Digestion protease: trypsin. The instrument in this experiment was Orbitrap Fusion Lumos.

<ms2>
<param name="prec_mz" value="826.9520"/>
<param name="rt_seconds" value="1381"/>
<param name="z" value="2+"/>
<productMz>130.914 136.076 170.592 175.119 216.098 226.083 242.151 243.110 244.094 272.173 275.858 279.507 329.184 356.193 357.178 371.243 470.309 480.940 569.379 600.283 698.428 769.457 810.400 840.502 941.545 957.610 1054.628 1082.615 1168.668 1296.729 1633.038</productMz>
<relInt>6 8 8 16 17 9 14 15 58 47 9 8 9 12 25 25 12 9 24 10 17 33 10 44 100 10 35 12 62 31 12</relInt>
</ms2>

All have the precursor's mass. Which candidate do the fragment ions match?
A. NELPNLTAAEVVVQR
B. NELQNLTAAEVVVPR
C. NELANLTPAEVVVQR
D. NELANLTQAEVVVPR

B, i.e. NELQNLTAAEVVVPR. For the b and y ions, the match counts are 4 for A, 14 for B, 4 for C and 10 for D.

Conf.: confident
Annotation:
mz,ion
175.12,y1
216.10,a2
226.08,b2-18
242.15,int. LQ
243.11,int. QN
244.09,b2
272.17,y2
329.18,a3
356.19,int. LQN
357.18,b3
371.24,y3
470.31,y4
569.38,y5
698.43,y6
769.46,y7
840.50,y8
941.55,y9
1054.63,y10
1168.67,y11
1296.73,y12